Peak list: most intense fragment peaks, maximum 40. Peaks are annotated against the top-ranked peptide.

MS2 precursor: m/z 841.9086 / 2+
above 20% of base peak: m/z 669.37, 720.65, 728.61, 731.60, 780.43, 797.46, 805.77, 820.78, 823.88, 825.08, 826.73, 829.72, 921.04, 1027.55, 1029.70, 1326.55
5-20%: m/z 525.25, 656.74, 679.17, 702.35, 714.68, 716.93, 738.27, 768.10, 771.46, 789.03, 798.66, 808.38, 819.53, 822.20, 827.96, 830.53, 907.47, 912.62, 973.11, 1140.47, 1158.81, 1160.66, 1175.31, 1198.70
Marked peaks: 669.37 (y5), 797.46 (y7), 912.62 (y8), 1027.55 (y9), 1140.47 (y10), 1326.55 (y11), 720.65 (y12^2), 771.46 (b6), 780.43 (y7-17), 525.25 (b4-18)
Candidate sequences: {"ENLWLDDGAYLM(ox)VK": 0.99}
Modified residues: oxidation on M12
Molecular formula: C76H115N17O24S
Precursor error: +0.3 ppm
Explained intensity: 26%
Bonds covered: 7 of 13
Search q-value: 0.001
Protein's organism: Ceratopteris richardii
Neutral mass: 1681.803 Da
Order not fixed by the main ion series: E1-N2, G8-A9, Y10-K14

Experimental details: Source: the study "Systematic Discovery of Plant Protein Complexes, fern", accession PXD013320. Species: Ceratopteris richardii. The sample: run type: fraction series; material: frond extract; extract: native extract, size exclusion chromatography. The enzyme used for digestion was trypsin. Mass spectrometer used: Orbitrap Fusion. Fragment masses are of low resolution, good to about 0.5 m/z.